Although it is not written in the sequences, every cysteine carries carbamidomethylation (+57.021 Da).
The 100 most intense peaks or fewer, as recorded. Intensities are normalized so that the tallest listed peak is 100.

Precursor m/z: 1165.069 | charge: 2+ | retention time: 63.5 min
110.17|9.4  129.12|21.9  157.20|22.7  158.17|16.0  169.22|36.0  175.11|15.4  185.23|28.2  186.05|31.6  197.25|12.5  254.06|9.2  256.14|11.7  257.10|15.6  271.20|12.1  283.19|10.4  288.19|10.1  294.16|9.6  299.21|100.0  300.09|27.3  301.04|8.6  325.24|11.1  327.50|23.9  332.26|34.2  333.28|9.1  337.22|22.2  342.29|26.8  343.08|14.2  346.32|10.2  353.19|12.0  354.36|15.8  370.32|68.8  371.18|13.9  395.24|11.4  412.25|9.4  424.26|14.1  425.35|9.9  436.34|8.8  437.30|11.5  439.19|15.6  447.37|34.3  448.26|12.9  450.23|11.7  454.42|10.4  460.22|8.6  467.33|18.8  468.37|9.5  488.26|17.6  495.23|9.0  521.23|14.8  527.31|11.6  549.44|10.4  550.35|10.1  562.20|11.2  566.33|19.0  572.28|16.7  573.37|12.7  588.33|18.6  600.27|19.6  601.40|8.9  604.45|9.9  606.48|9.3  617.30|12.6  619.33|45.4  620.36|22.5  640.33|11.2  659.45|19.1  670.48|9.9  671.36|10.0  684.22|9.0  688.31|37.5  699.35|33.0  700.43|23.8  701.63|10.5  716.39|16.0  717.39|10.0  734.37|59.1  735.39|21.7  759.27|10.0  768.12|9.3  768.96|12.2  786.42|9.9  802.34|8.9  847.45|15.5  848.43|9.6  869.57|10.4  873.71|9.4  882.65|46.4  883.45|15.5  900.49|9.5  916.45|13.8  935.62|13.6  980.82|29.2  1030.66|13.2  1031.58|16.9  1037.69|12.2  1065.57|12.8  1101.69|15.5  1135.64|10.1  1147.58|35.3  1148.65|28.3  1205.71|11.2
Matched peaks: 332.26 is y3 +GKK; 447.37 is y4 +D; 562.20 is y5 +D; 619.33 is y6 +G; 734.37 is y7 +N(+0.98); 847.45 is y8 +I; 1065.57 is y10 +SM; 882.65 is y16^2; 185.23 is b2 +AL; 299.21 is b3 +N; 370.32 is b4 +A; 467.33 is b5 +P; 566.33 is b6 +V; 129.12 is y1-H2O; 716.39 is y7-H2O; 353.19 is b4-NH3; 450.23 is b5-NH3; 549.44 is b6-NH3; 157.20 is a2; 271.20 is a3; 342.29 is a4; 1147.58 is b11-H2O or y11-NH3; 110.17 is Imm-H; 371.18 is b4 isotope; 448.26 is y4 isotope; 620.36 is y6 isotope; 735.39 is y7 isotope; 848.43 is y8 isotope
What it could be:
#1 ALNAPVPMYAHVSMIN(+0.98)GDDGKK, high
Modifications: deamidation on N16 | Explained intensity: 42% | Measured neutral mass: 2328.123 Da | Order not fixed by the main ion series: A1-L2, P7-V12, S13-M14, G20-K22

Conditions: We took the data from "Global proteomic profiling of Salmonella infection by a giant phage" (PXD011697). The origin of the sample is Salmonella phage SPN3US. Experimental condition: material: cells; medium: M9CA medium with glucose. Protease used: trypsin. Instrument | Orbitrap Fusion Lumos. Fragment m/z values are accurate only to about 0.5.